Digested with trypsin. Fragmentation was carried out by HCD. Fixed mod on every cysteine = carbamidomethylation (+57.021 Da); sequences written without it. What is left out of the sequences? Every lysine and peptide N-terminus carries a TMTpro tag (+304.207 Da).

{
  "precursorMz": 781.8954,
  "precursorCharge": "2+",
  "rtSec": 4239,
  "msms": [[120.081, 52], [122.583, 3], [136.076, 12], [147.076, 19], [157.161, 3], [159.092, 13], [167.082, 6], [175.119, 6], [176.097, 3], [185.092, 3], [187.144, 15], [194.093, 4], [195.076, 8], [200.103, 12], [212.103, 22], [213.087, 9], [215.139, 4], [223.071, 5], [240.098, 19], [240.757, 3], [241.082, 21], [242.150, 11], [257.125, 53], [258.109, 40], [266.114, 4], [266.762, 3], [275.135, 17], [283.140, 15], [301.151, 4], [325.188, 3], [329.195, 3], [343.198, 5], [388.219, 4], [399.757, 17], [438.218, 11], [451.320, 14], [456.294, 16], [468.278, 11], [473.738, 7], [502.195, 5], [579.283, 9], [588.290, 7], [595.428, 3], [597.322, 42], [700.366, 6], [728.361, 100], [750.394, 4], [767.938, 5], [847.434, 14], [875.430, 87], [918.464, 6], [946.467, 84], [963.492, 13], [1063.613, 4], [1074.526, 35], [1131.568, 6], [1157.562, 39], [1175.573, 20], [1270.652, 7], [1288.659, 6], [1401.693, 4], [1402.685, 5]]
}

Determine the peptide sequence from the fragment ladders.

The neutral mass calculated from the precursor m/z 781.8954 and charge 2+ is 1561.776 Da.

Beginning at water plus a proton (19.018), read the y ions from the C-terminus:
y1 147.076: +128.058 = Q
y2 275.135: +128.059 = Q
y3 388.219: +113.084 = L/I
Step from the final y ion to the whole peptide (MH+): 1174.56 = a stretch of undetermined residues

b ions, from the N-terminus, starting at a proton (1.007):
b1 468.278: +467.271 = Y with the terminal +304.21
b2 597.322: +129.044 = E
b3 728.361: +131.039 = M
b4 875.430: +147.069 = F
b5 946.467: +71.037 = A
b6 1074.526: +128.059 = Q
b7 1175.573: +101.047 = T
b8 1288.659: +113.086 = L/I
End of the b ladder to MH+ - H2O: 256.11 = perhaps Q + Q

We match the spectrum to YEMFAQTLQQ, calculated mass 1561.777 Da. The steps do not tell L from I, so the letters chosen there are not shown by the ladders.

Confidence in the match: 0.99
Explained peaks:
y1: 147.076
y2: 275.135
y3: 388.219
b1: 468.278
b2: 597.322
b3: 728.361
b4: 875.430
b5: 946.467
b6: 1074.526
b7: 1175.573
b8: 1288.659
y2-H2O: 257.125
y2-NH3: 258.109
b7-H2O: 1157.562
b8-H2O: 1270.652
a3: 700.366
a4: 847.434
int(TL-CO): 187.144
int(AQ): 200.103
int(TL): 215.139
int(LQ): 242.150
int(AQT-H2O): 283.140
int(AQT): 301.151
int(QTL-H2O): 325.188
int(QTL): 343.198
imm(F): 120.081
imm(Y): 136.076